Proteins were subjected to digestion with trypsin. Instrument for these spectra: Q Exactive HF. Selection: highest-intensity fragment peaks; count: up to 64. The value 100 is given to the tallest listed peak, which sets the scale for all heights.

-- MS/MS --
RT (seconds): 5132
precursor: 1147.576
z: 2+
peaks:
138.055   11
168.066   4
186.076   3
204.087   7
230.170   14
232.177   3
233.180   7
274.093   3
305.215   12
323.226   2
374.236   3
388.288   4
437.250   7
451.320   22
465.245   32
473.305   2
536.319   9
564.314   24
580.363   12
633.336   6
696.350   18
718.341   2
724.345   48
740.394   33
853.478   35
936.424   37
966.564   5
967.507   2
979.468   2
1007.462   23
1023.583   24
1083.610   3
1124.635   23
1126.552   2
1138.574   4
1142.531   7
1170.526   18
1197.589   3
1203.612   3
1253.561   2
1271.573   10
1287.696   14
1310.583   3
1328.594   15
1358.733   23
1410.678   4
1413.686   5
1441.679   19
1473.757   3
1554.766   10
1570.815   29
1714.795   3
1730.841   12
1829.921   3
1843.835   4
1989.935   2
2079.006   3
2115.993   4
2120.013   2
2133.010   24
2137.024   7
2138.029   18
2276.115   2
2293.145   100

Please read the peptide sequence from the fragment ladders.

The neutral mass is 2293.137 Da for the 2+ precursor at m/z 1147.576.

Take water plus a proton (19.018) as the start and read the y series from the C-terminus:
y1 451.320: +432.302 = K(+304.21)
y2 580.363: +129.043 = E
y3 740.394: +160.031 = C(+57.02)
y4 853.478: +113.084 = L/I
y5 966.564: +113.086 = L/I
y6 1023.583: +57.019 = G
y7 1124.635: +101.052 = T
y8 1287.696: +163.061 = Y
y9 1358.733: +71.037 = A
y10 1473.757: +115.024 = D
y11 1570.815: +97.058 = P
y12 1730.841: +160.026 = C(+57.02)
y13 1829.921: +99.080 = V
MH+ - last y ion: 464.22 = C(+57.02) with the terminal +304.21

Series: b; read from: N-terminus; start: a proton (1.007):
b1 465.245: +464.238 = C(+57.02) with the terminal +304.21
b2 564.314: +99.069 = V
b3 724.345: +160.031 = C(+57.02)
b5 936.424: +212.079 = perhaps D + P (order unknown)
b6 1007.462: +71.038 = A
b7 1170.526: +163.064 = Y
b8 1271.573: +101.047 = T
b9 1328.594: +57.021 = G
b10 1441.679: +113.085 = L/I
b11 1554.766: +113.087 = L/I
b12 1714.795: +160.029 = C(+57.02)
b13 1843.835: +129.040 = E
From the last b ion to the whole peptide (MH+ - H2O): 432.30 = K(+304.21)

The spectrum is assigned to [TMTpro]-C[Carbamidomethyl]VC[Carbamidomethyl]PDAYTGILC[Carbamidomethyl]EK[TMTpro], calculated mass 2293.140 Da. Caveat: nothing in these steps tells L from I.

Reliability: confident
Fragment assignments:
m/z 724.345: b3
m/z 936.424: b5
m/z 853.478: y4
m/z 740.394: y3
m/z 465.245: b1
m/z 1570.815: y11
m/z 1023.583: y6
m/z 564.314: b2
m/z 1358.733: y9
m/z 1007.462: b6
m/z 1124.635: y7
m/z 451.320: y1
m/z 1441.679: b10
m/z 1170.526: b7
m/z 696.350: a3
m/z 1328.594: b9
m/z 1287.696: y8
m/z 580.363: y2
m/z 305.215: tag ion
m/z 1730.841: y12
m/z 1554.766: b11
m/z 1271.573: b8
m/z 536.319: a2
m/z 437.250: a1
m/z 1142.531: a7
m/z 1413.686: a10
m/z 966.564: y5
m/z 1138.574: precursor-H2O++
m/z 1843.835: b13
m/z 1829.921: y13
m/z 1310.583: b9-H2O
m/z 1714.795: b12
m/z 1473.757: y10
m/z 1253.561: b8-H2O
m/z 979.468: a6